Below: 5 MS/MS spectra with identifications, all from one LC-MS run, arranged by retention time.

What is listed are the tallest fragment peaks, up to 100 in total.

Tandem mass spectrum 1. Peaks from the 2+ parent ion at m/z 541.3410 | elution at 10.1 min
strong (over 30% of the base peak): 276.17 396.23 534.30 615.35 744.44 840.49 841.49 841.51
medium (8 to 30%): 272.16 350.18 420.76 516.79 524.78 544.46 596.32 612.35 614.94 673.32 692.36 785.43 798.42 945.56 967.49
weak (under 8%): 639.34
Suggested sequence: LKPKPEITR [very likely]
Error: +1.8 ppm
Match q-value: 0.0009
Annotation: 276.17 [y2+] | 615.35 [y5+] | 840.49 [y7+]

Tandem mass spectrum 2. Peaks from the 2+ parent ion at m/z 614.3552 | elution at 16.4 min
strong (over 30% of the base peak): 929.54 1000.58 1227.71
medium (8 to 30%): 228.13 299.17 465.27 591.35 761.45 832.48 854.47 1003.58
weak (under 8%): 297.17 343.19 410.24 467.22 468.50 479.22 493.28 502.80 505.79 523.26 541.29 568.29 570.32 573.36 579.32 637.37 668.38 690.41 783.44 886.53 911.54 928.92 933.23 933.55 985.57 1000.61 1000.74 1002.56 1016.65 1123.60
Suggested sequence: LNALSAGAEIIR [very likely]
Error: -2.0 ppm
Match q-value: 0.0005
Annotation: 228.13 [b2+] | 299.17 [b3+] | 465.27 [y9++] | 570.32 [b6+] | 911.54 [y9-H2O+] | 929.54 [y9+] | 1000.58 [y10+]

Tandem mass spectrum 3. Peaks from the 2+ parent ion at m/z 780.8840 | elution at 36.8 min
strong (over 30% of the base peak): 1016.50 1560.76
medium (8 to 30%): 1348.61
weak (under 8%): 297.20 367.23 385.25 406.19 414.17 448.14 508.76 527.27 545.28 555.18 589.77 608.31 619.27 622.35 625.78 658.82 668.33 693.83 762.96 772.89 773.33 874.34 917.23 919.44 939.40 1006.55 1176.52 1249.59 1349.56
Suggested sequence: IVTAC[+57.0215]PHC[+57.0215]FNTLK [very likely]
Error: -3.5 ppm
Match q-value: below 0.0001
Annotation: 367.23 [b4-H2O+] | 385.25 [b4+] | 508.76 [y8++] | 527.27 [b5-H2O+] | 545.28 [b5+] | 555.18 [int C[+57.0215]PHC[+57.0215]] | 622.35 [y5+] | 919.44 [y7+] | 939.40 [b8+] | 1016.50 [y8+] | 1176.52 [y9+] | 1348.61 [y11+] | 1560.76 [p+]

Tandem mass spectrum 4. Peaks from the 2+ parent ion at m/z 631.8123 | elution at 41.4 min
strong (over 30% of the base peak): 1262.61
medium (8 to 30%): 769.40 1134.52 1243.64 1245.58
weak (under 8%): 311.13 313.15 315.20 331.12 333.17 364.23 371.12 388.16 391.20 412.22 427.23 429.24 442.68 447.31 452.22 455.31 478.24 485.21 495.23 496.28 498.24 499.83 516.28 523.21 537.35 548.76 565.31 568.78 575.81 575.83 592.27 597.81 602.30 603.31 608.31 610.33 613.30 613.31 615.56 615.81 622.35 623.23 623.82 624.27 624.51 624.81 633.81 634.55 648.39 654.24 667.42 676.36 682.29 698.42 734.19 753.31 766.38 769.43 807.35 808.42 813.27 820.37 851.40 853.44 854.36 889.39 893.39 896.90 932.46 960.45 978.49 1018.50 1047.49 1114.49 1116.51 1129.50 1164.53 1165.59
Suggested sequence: KSDYFGLYNR [near certain]
Error: +0.7 ppm
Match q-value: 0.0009
Annotation: 313.15 [b3-H2O+] | 452.22 [y3+] | 565.31 [y4+] | 624.27 [b5-NH3+] | 769.40 [y6+] | 932.46 [y7+] | 1047.49 [y8+] | 1116.51 [y9-H2O+] | 1134.52 [y9+] | 1262.61 [p+]

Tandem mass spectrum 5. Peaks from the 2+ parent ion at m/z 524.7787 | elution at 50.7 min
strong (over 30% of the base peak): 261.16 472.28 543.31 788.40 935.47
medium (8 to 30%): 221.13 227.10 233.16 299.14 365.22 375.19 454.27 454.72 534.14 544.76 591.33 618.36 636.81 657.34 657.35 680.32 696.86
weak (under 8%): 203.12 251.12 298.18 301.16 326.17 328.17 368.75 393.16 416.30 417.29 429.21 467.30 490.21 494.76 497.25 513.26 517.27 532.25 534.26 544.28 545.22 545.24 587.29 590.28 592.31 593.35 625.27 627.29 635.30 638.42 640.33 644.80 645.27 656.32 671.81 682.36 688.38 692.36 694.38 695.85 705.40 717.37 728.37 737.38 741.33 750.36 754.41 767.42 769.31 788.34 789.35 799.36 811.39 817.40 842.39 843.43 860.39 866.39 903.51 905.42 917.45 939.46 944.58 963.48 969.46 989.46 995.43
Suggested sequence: LFMNAPEVK [near certain]
Error: +0.5 ppm
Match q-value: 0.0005
Annotation: 227.10 [int PE] | 233.16 [a2+] | 261.16 [b2+] | 326.17 [int PEV] | 393.16 [int FMN] | 454.27 [y4-H2O+] | 472.28 [y4+] | 543.31 [y5+] | 640.33 [y6-NH3+] | 656.32 [b6-H2O+] | 657.35 [y6+] | 788.40 [y7+] | 917.45 [y8-H2O+] | 935.47 [y8+]

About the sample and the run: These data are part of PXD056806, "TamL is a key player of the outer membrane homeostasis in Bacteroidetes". The sample was sourced from Flavobacterium johnsoniae. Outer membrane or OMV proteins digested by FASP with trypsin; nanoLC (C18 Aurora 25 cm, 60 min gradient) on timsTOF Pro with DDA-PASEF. Sample details: medium: CYE medium. Proteins were cut into peptides with trypsin. Instrument of acquisition: timsTOF Pro.